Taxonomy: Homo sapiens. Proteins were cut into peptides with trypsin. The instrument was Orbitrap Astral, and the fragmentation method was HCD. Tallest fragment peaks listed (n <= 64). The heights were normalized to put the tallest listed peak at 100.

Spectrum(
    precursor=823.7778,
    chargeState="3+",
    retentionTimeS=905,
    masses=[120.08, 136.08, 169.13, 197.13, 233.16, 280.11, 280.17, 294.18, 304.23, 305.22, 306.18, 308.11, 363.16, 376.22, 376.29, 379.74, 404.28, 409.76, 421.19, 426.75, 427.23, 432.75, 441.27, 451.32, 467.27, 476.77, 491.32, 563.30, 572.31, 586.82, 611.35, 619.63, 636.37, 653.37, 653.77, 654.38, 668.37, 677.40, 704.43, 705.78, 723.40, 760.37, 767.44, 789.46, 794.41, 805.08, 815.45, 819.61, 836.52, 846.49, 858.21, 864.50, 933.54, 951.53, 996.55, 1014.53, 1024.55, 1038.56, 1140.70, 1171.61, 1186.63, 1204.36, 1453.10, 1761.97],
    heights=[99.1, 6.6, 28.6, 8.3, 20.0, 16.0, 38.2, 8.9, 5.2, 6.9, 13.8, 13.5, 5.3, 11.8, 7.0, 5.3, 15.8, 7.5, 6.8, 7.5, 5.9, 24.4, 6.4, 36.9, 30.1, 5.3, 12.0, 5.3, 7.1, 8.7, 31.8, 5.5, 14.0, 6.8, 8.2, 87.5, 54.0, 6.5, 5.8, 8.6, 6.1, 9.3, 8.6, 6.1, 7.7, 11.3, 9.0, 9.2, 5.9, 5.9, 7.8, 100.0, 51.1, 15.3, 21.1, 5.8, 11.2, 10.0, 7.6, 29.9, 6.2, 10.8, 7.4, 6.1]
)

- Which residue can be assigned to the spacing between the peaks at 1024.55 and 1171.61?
  The residue mass of phenylalanine (F) is 147.07, which matches the gap of 147.06.

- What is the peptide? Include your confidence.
  (tmtpro)-VSYPLC(cam)FIFSSPVGC(cam)K(tmtpro) - almost certain, 99%

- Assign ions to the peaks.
  immonium F 120.08, immonium Y 136.08, internal PV-28 169.13, internal PV 197.13, internal C(cam)F-28 280.11, tag ion 305.22, y2(2+) 306.18, internal C(cam)F 308.11, a1 376.29, b1 404.28, internal LC(cam)F 421.19, y5(2+) 432.75, y1 451.32, b2 491.32, y2 611.35, b3-18 636.37, b3 654.38, y3 668.37, y4 767.44, y11-18(2+) 794.41, y6 951.53, a6 996.55, b6 1024.55, y7 1038.56, b7 1171.61